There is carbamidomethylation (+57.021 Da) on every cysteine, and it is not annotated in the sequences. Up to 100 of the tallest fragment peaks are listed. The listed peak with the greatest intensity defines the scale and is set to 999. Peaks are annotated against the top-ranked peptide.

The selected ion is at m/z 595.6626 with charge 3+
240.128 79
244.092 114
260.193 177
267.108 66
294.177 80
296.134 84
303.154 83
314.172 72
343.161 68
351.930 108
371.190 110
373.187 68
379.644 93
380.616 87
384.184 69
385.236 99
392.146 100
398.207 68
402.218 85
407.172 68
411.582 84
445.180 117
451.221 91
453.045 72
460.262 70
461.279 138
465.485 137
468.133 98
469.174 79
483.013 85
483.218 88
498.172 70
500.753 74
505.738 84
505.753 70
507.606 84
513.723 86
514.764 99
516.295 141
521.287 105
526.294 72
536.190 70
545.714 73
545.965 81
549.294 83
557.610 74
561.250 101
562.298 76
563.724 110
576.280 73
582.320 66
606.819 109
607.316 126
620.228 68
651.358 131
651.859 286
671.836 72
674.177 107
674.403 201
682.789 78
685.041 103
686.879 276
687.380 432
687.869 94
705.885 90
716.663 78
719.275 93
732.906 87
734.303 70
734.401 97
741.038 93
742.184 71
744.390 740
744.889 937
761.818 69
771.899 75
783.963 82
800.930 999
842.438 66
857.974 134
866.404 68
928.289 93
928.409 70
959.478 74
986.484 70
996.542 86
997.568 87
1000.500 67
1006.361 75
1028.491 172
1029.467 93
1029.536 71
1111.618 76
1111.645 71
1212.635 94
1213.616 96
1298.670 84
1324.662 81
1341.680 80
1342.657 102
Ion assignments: 260.193 [y2], 674.403 [y6], 651.358 [y11^2], 686.879 [y12^2], 744.390 [y13^2], 800.930 [y14^2], 1212.635 [b11], 606.819 [b11^2], 314.172 [int. LAE], 607.316 [b11^2 M+1], 687.380 [y12^2 M+1], 744.889 [y13^2 M+1]
Candidate sequences:
- ALIDALRDNETLAELK (fairly confident, 90%)
Modifications: none
Theoretical neutral mass: 1783.9680 Da
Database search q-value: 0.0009
Source protein: Tropomodulin-3 (TMOD3, Q9NYL9)
Species: Homo sapiens
Residues whose order the peaks leave open: A1-L2, L6-E10, L12-E14, L15-K16

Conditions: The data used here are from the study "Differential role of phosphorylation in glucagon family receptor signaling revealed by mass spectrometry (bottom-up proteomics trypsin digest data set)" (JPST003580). The analysed material came from Homo sapiens. Sample conditions: strain: FreeStyle 293-F; material: cells; treatment: glucagon (1-29); dose: 1 µM; time: 10 min. The protease used was trypsin.